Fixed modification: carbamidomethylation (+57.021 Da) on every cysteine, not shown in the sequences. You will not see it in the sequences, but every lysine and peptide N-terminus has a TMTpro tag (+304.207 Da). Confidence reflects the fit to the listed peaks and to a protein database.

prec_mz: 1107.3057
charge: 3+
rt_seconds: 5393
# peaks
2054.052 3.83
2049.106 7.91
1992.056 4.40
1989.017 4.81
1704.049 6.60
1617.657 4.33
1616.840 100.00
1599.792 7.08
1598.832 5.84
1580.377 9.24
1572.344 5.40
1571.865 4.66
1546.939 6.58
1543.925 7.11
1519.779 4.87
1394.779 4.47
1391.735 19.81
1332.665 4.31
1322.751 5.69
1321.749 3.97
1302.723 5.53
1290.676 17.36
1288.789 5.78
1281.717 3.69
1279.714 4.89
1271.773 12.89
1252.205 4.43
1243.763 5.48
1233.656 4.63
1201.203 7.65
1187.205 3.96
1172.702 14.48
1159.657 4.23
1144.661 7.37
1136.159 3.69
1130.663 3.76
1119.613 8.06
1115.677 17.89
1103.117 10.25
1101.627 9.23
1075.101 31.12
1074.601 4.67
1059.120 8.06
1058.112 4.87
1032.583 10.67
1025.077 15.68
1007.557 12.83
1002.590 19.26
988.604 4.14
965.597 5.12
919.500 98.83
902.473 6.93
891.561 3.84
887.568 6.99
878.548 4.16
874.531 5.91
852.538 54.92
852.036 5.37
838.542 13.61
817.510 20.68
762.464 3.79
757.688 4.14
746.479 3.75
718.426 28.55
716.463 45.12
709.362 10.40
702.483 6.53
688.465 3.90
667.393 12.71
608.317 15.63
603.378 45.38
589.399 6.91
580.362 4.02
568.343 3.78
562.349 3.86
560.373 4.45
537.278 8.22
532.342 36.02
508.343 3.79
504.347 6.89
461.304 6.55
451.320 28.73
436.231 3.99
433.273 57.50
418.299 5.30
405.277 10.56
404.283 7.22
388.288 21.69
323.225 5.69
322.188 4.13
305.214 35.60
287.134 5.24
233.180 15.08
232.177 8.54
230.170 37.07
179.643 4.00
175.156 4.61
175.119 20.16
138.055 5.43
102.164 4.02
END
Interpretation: QVAITGQLGVKPQTGNSIPLTATNFR
Estimated confidence: 99%
Molecular formula: C135[13C]14H249N37[15N]4O43 | Calculated mass: 3318.8909 Da | Explained intensity: 66% | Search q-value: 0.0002 | Protein: Nuclear factor related to kappa-B-binding protein (NFRKB, Q6P4R8) | Residues: 921-946 | Organism: Homo sapiens | Precursor neutral mass: 3318.895 Da | Residues whose order the peaks leave open: P19-L20
Interpreted peaks: y(1) (175.119) | TGQ internal (287.134) | cleaved tag (305.214) | y(2) (322.188) | a(1) (405.277) | b(1) (433.273) | y(3) (436.231) | a(2) (504.347) | b(2) (532.342) | y(4) (537.278) | GVK internal (589.399) | b(3) (603.378) | y(5) (608.317) | a(4) (688.465) | LGVK internal (702.483) | y(6) (709.362) | b(4) (716.463) | b(5) (817.510) | b(11)^2 (852.538) | b(6) (874.531) | y(8)-NH3 (902.473) | y(8) (919.500) | b(7) (1002.590) | y(16)^2 (1025.077) | y(9) (1032.583) | y(17)^2 (1074.601) | precursor-NH3^3 (1101.627) | y(18)^2 (1103.117) | b(8) (1115.677) | y(10) (1119.613) | b(17)-NH3^2 (1136.159) | b(17)^2 (1144.661) | y(19)^2 (1159.657) | b(9) (1172.702) | b(18)^2 (1201.203) | y(11) (1233.656) | a(10) (1243.763) | y(21)^2 (1252.205) | b(10) (1271.773) | y(12) (1290.676) | y(22)^2 (1302.723) | y(13) (1391.735) | y(24)^2 (1394.779) | y(14) (1519.779) | y(15)-H2O (1598.832) | y(15) (1616.840) | b(11) (1704.049)

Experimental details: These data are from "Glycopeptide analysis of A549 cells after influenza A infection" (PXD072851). Conditions of this sample: organism: Homo sapiens; influenza A virus; strain: A549; material: cells; fraction: F14. The proteins underwent trypsin digestion. Fragmentation = HCD.